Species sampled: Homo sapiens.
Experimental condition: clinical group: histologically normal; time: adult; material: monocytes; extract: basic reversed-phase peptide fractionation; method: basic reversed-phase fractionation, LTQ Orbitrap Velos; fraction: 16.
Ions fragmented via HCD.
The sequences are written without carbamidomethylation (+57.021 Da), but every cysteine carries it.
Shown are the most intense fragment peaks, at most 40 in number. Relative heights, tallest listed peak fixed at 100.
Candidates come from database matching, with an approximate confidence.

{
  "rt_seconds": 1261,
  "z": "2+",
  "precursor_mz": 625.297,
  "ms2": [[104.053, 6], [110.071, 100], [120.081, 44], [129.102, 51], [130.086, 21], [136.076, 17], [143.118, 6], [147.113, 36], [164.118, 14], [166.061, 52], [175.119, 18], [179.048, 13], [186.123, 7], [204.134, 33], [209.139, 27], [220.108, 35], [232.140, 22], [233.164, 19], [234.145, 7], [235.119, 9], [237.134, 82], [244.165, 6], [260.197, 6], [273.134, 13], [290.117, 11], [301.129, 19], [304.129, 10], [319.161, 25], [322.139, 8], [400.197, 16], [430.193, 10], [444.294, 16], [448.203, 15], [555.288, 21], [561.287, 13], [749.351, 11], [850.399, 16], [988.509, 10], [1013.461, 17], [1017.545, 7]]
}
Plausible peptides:
#1 VHYTGMLEDGK 99%
Calculated monoisotopic mass: 1248.5809 Da | Intensity explained: 65% | Protein match: Peptidyl-prolyl cis-trans isomerase FKBP1A (FKBP1A, P62942) | Residues: 25-35 | Organism: Homo sapiens
Ion assignments: {"147.113": "y1", "204.134": "y2", "319.161": "y3", "448.203": "y4", "561.287": "y5", "749.351": "y7", "850.399": "y8", "1013.461": "y9", "237.134": "b2", "400.197": "b3", "129.102": "y1-H2O", "130.086": "y1-NH3", "186.123": "y2-H2O", "430.193": "y4-H2O", "209.139": "a2", "273.134": "HY-CO internal", "290.117": "TGM internal", "301.129": "HY internal", "304.129": "YTG-H2O internal", "322.139": "YTG internal", "104.053": "M immonium", "110.071": "H immonium", "136.076": "Y immonium"}